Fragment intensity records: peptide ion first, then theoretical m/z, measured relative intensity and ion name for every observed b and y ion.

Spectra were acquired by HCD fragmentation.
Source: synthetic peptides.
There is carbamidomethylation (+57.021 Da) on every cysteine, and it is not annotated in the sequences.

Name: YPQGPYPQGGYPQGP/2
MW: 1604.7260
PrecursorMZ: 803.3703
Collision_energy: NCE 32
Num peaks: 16
116.071 41 y1
173.092 76 y2
261.123 6 b2
301.151 15 y3
389.182 6 b3
398.203 100 y4
446.203 7 b4
543.256 17 b5
561.267 4 y5
706.320 33 b6
900.421 5 y9
931.431 12 b8
988.452 6 b9
1045.474 34 b10
1208.537 64 b11
1433.648 7 b13

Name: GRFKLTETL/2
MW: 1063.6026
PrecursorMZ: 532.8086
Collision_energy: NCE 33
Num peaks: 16
132.102 41 y1
214.130 12 b2
233.150 93 y2
301.692 3 b5++
352.216 18 b6++
352.713 7 y6++
361.198 7 b3
362.192 5 y3
416.737 27 b7++
467.261 58 b8++
489.293 39 b4
602.377 51 b5
703.425 46 b6
704.419 19 y6
832.468 100 b7
933.515 13 b8

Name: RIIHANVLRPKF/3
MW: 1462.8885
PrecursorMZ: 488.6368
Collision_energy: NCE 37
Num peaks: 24
166.086 17 y1
260.671 100 b4++
270.192 15 b2
294.181 3 y2
296.190 21 b5++
353.211 49 b6++
383.277 94 b3
391.234 10 y3
402.746 7 b7++
437.269 1 y7++
520.335 40 b4
537.338 5 b9++
541.317 3 y9++
547.335 10 y4
585.865 3 b10++
591.373 6 b5
649.912 8 b11++
660.419 35 y5
705.415 6 b6
759.488 19 y6
804.484 1 b7
873.531 32 y7
917.568 1 b8
944.568 19 y8

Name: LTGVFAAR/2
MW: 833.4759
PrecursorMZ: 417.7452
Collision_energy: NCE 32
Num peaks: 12
175.119 18 y1
215.139 21 b2
232.634 1 y4++
246.156 3 y2
272.160 2 b3
317.193 10 y3
361.203 1 y7++
371.229 1 b4
464.262 43 y4
563.330 10 y5
620.352 100 y6
721.399 45 y7

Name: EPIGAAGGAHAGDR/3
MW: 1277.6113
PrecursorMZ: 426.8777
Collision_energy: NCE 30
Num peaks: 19
175.119 16 y1
227.103 2 b2
278.135 25 y5++
313.654 7 y6++
342.165 15 y7++
347.167 15 y3
370.675 59 y8++
406.194 100 y9++
418.204 30 y4
441.712 29 y10++
470.223 98 y11++
526.765 11 y12++
555.263 22 y5
626.300 6 y6
683.322 10 y7
740.343 23 y8
811.381 10 y9
882.418 1 y10
939.439 4 y11

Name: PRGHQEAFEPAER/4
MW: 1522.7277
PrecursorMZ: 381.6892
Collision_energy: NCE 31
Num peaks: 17
175.119 21 y1
224.624 1 b4++
236.629 23 y4++
254.161 2 b2
288.654 21 b5++
304.162 20 y2
353.175 68 b6++
375.199 50 y3
388.694 100 b7++
448.242 34 b4
462.228 20 b8++
472.251 57 y4
526.749 8 b9++
576.300 4 b5
705.343 5 b6
776.380 10 b7
923.448 1 b8

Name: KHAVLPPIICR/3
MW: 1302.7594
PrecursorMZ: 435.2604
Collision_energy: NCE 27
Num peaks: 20
175.119 5 y1
224.620 2 y3++
266.161 11 b2
275.179 6 b5++
323.705 43 b6++
329.689 22 y5++
335.150 9 y2
337.198 2 b3
372.232 25 b7++
378.215 96 y6++
428.774 2 b8++
434.757 71 y7++
436.267 10 b4
448.234 48 y3
549.351 37 b5
561.318 29 y4
646.404 5 b6
658.370 100 y5
755.423 16 y6
856.540 2 b8

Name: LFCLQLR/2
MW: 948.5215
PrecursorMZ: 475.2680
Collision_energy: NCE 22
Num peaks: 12
175.119 3 y1
261.160 29 b2
288.203 4 y2
345.192 15 y5++
416.262 10 y3
418.726 18 y6++
421.190 12 b3
529.346 22 y4
534.274 1 b4
662.333 1 b5
689.376 100 y5
836.445 15 y6

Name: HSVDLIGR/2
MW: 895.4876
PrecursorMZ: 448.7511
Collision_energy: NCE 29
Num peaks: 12
175.119 9 y1
225.098 42 b2
232.140 4 y2
324.167 3 b3
345.224 4 y3
439.194 5 b4
458.309 27 y4
552.278 3 b5
573.336 22 y5
665.362 1 b6
672.404 52 y6
759.436 100 y7